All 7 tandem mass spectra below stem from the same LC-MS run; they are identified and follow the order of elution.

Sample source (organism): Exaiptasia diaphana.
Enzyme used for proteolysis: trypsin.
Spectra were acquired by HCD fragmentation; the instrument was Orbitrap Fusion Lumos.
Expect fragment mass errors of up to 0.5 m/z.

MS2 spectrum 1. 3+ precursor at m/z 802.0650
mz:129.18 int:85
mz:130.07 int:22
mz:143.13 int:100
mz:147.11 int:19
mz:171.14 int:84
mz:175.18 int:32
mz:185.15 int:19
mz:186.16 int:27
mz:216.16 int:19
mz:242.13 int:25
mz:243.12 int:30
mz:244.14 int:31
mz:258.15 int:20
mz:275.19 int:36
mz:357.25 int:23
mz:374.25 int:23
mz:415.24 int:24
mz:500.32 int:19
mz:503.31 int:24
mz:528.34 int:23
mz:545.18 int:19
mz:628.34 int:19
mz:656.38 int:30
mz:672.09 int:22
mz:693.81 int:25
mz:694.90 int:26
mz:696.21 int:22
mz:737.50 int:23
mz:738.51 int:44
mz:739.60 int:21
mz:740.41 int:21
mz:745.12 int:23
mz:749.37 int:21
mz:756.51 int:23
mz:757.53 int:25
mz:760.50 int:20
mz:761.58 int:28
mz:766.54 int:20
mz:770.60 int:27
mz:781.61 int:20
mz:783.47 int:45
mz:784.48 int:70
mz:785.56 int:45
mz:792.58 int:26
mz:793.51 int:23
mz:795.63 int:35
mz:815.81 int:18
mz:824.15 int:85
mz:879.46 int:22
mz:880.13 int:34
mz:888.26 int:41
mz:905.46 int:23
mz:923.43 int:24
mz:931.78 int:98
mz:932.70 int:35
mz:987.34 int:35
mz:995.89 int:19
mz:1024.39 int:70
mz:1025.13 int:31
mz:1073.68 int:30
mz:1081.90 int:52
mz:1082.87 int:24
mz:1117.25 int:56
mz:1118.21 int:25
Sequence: GLADGQSQGGQQSGKEDVASEVKK via the M+1 peak
Assignment confidence: 98%
Mods: none
Explained intensity: 45%
Backbone bonds with an ion: 13 of 23
Residues whose order the peaks leave open: G1-L2, G10-D17, V18-S20
Annotation: y1-H2O (129.18) | a2 (143.13) | y1 (147.11) | b2 (171.14) | b3 (242.13) | y2-NH3 (258.15) | y2 (275.19) | b4 or y3-NH3 (357.25) | y3 (374.25) | y4 (503.31) | b8-NH3 (740.41) | b8 (757.53) | y7 (760.50) | y15 2+ (795.63) | y16 2+ (824.15) | y17 2+ (888.26) | y18 2+ (931.78) | y19 2+ (995.89) | y20 2+ (1024.39) | y21 2+ (1081.90) | y22 2+ (1117.25)

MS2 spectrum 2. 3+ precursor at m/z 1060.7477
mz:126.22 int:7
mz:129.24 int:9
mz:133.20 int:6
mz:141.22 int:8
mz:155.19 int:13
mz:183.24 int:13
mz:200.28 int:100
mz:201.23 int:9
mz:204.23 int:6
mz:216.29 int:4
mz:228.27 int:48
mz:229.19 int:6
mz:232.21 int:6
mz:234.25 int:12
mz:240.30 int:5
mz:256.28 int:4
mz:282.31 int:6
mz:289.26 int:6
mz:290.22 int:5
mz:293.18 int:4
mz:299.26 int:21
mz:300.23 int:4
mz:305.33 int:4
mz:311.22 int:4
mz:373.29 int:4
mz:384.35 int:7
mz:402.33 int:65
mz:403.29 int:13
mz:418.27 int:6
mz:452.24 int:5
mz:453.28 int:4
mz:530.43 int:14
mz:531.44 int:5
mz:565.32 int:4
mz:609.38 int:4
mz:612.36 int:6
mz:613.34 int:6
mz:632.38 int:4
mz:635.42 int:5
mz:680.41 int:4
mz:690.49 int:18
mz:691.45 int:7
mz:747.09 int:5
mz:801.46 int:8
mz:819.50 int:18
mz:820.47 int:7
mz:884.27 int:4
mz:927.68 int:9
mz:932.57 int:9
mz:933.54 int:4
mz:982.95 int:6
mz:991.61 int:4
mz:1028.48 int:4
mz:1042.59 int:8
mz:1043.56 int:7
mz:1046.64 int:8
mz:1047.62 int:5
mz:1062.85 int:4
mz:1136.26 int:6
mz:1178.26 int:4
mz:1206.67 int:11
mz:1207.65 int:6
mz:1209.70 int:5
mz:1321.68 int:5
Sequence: NIAC(+57.02)SSEM(+15.99)C(+57.02)EQSC(+57.02)NGNDC(+57.02)NLEC(+57.02)KPASK via the M+1 peak
Assignment confidence: 95%
Mods: carbamidomethylation on C4, oxidation on M8, carbamidomethylation on C9, carbamidomethylation on C13, carbamidomethylation on C18 and carbamidomethylation on C22
Explained intensity: 69%
Backbone bonds with an ion: 17 of 26
Residues whose order the peaks leave open: N1-I2, C4-E7, C9-E10, S12-N14, G15-N16, S26-K27
Annotation: y1-H2O (129.24) | a2 (200.28) | y2-H2O (216.29) | b2 (228.27) | y2 (234.25) | b3-NH3 (282.31) | b3 (299.26) | y3 (305.33) | y4-H2O (384.35) | y4 (402.33) | y4 isotope (403.29) | y5 (530.43) | y5 isotope (531.44) | y6 (690.49) | y6 isotope (691.45) | y13 2+ (747.09) | y7-H2O (801.46) | y7 (819.50) | y7 isotope (820.47) | y16 2+ (927.68) | y8 (932.57) | y8 isotope (933.54) | y17 2+ (991.61) | y9 (1046.64) | y9 isotope (1047.62) | y19 2+ (1136.26) | y10 (1206.67) | y10 isotope (1207.65) | y20 2+ (1209.70) | y11 (1321.68)

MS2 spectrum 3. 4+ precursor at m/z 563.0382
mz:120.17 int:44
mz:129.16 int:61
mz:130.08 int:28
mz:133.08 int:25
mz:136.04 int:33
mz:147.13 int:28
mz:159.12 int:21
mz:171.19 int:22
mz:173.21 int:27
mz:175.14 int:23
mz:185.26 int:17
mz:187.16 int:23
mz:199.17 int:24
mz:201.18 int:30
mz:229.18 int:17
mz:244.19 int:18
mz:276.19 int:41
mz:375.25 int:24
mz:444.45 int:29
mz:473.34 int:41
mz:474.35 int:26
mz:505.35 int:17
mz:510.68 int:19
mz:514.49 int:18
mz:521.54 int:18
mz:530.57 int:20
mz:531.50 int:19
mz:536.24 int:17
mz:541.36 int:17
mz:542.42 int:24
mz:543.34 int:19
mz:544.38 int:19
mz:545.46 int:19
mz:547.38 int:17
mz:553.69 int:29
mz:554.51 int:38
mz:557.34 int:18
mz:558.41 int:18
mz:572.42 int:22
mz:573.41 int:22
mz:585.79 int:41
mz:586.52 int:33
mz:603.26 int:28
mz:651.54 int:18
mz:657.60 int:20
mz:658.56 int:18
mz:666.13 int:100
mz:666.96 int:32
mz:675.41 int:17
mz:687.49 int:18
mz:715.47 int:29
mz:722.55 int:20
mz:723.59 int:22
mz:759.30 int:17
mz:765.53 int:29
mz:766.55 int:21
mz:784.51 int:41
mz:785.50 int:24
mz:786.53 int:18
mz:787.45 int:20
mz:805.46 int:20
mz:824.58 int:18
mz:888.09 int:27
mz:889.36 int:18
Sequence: FQVVEDSLC(+57.02)SGNKPDVPTKK via the M+1 peak
Assignment confidence: 99%
Mods: carbamidomethylation on C9
Explained intensity: 37%
Backbone bonds with an ion: 12 of 19
Residues whose order the peaks leave open: F1-Q2, E5-S7, G11-K13, P17-K19
Annotation: F immonium (120.17) | y1-H2O (129.16) | y1 (147.13) | b2 (276.19) | b3 (375.25) | y4 (473.34) | y10 2+ (542.42) | precursor-H2O 4+ (558.41) | y5 (572.42) | y11 2+ (585.79) | y12 2+ (666.13) | y6 (687.49) | y13 2+ (722.55) | y7 (784.51) | y7 isotope (785.50) | b7-H2O (787.45) | b7 (805.46) | y16 2+ (888.09)

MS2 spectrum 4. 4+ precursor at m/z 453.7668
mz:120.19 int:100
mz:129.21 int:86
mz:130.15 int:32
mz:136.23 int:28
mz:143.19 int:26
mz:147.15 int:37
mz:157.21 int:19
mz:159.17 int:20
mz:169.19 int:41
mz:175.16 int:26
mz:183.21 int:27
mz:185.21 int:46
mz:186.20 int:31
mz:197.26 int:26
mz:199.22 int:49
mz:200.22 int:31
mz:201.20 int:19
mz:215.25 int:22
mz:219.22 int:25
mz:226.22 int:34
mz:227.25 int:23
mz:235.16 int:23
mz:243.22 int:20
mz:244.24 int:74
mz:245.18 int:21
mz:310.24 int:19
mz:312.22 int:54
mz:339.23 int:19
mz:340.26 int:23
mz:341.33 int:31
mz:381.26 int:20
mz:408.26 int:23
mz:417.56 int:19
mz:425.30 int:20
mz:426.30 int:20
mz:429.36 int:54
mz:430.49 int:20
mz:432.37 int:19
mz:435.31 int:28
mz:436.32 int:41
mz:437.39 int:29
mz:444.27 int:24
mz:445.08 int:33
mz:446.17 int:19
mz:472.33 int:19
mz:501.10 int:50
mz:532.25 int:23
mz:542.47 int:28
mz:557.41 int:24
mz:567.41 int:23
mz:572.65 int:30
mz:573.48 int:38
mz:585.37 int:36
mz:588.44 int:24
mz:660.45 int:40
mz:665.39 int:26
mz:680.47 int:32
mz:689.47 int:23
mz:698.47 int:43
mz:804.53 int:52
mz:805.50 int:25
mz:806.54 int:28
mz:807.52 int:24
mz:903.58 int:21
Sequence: IINKDNIPVDFLGKPK via the M+1 peak
Assignment confidence: 99%
Mods: none
Explained intensity: 42%
Backbone bonds with an ion: 11 of 15
Residues whose order the peaks leave open: I1-N3, D5-N6, G13-K14
Annotation: F immonium (120.19) | y1-H2O (129.21) | y1 (147.15) | a2 (199.22) | y4 2+ (215.25) | y2-H2O (226.22) | b4 2+ (235.16) | y2 (244.24) | b3 (341.33) | y4 (429.36) | y4 isotope (430.49) | y9 2+ (501.10) | y5 (542.47) | y10 2+ (557.41) | b5-NH3 (567.41) | b6-H2O (680.47) | y6 (689.47) | b6 (698.47) | y7 (804.53) | y7 isotope (805.50) | y8 (903.58)

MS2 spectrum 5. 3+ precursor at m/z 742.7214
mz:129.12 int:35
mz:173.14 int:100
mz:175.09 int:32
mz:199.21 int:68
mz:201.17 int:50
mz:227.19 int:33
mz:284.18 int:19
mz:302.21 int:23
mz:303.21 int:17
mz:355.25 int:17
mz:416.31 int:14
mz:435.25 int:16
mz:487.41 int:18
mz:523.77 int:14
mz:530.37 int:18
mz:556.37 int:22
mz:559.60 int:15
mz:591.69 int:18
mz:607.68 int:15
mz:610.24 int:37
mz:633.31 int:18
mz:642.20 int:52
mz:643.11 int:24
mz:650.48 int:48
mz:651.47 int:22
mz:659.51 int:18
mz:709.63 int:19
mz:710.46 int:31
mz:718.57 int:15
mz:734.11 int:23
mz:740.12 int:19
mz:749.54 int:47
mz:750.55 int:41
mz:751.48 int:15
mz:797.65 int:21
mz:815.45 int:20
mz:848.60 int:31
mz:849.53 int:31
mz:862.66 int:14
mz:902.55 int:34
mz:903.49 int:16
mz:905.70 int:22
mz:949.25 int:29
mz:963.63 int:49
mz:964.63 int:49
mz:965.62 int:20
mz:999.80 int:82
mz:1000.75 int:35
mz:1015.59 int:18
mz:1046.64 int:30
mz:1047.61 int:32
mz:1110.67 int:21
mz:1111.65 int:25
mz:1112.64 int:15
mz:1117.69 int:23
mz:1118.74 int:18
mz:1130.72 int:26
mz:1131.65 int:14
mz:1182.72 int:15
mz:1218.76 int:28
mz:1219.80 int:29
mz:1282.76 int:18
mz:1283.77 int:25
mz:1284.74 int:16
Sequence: LLTSSEDYGKDLSGVENLRK via the M+2 peak
Assignment confidence: 99%
Mods: none
Explained intensity: 30%
Backbone bonds with an ion: 13 of 19
Residues whose order the peaks leave open: S5-E6, Y8-K10, L18-K20
Annotation: y1-H2O (129.12) | a2 (199.21) | b2 (227.19) | y3 (416.31) | y4 (530.37) | y17 3+ (633.31) | y5 (659.51) | b14 2+ (734.11) | y13 2+ (740.12) | y14 2+ (797.65) | y7 (815.45) | y8 (902.55) | y8 isotope (903.49) | y16 2+ (905.70) | y17 2+ (949.25) | y18 2+ (999.80) | y9 (1015.59) | y10 (1130.72) | y10 isotope (1131.65)

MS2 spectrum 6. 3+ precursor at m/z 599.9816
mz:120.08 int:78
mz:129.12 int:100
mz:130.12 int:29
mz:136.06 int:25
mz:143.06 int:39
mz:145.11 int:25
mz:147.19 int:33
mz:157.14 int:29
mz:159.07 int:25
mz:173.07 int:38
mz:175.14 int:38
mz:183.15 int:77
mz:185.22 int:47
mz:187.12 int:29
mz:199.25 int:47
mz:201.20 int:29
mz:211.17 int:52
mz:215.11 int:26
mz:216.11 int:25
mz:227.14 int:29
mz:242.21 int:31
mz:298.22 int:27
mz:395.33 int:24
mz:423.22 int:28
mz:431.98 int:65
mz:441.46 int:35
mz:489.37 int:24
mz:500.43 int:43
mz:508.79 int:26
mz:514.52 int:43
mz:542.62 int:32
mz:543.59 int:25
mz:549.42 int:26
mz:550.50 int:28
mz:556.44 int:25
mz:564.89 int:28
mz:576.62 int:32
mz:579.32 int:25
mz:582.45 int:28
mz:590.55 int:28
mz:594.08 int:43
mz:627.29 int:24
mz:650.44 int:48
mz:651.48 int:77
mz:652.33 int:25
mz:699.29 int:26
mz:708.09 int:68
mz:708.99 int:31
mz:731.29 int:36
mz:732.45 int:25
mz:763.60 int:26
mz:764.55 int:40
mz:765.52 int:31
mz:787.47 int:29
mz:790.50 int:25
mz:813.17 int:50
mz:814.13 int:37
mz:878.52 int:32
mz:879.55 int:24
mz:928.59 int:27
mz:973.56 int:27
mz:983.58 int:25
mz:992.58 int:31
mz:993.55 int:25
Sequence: ATPLIDGHNDIAYQIR via the M+1 peak
Assignment confidence: 99%
Mods: none
Explained intensity: 32%
Backbone bonds with an ion: 10 of 15
Residues whose order the peaks leave open: A1-T2, D6-H8, Y13-I15
Annotation: Y immonium (136.06) | a2 (145.11) | y1-H2O (157.14) | b2 (173.07) | y1 (175.14) | a3 (242.21) | b10-H2O 2+ (508.79) | y14 3+ (542.62) | y9-H2O 2+ (556.44) | y4 (579.32) | y5 (650.44) | y11 2+ (651.48) | y12 2+ (708.09) | y6 (763.60) | y13 2+ (764.55) | b8-H2O (787.47) | y14 2+ (813.17) | y7 (878.52) | y8 (992.58) | y8 isotope (993.55)

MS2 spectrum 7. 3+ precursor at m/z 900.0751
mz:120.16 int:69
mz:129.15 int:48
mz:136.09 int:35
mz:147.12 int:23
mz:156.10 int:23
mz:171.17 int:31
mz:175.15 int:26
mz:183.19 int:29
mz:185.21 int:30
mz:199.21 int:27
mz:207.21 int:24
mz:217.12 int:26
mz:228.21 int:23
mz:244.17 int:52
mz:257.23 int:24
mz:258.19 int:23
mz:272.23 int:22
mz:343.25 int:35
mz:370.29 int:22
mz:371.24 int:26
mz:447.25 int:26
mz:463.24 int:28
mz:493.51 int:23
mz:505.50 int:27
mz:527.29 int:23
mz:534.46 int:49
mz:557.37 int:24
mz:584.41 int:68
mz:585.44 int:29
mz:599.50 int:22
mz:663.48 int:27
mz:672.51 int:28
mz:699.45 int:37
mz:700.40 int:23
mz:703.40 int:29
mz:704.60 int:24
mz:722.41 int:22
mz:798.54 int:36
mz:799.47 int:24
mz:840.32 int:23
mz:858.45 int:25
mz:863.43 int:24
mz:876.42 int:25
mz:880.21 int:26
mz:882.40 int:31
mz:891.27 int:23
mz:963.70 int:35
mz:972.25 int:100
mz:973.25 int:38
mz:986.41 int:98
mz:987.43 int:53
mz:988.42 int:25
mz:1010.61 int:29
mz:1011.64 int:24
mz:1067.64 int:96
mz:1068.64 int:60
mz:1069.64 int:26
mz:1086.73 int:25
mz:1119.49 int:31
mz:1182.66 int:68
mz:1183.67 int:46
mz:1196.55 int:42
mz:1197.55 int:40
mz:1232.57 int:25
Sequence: FSSGM(+15.99)DNPSFDTNVDGPDVDLRAPK via the M+1 peak
Assignment confidence: 90%
Mods: oxidation on M5
Explained intensity: 41%
Backbone bonds with an ion: 11 of 24
Residues whose order the peaks leave open: F1-M5, D6-N7, P8-S9, F10-V14, P17-D18, L21-A23
Annotation: F immonium (120.16) | y1-H2O (129.15) | y1 (147.12) | a2 (207.21) | b2-H2O (217.12) | y2 (244.17) | y10 2+ (534.46) | y5 (584.41) | y5 isotope (585.44) | y6 (699.45) | y7 (798.54) | y16 2+ (880.21) | y18 2+ (972.25) | y9 (1010.61) | y10 (1067.64) | y10 isotope (1068.64) | y20 2+ (1086.73) | y11 (1182.66) | y11 isotope (1183.67)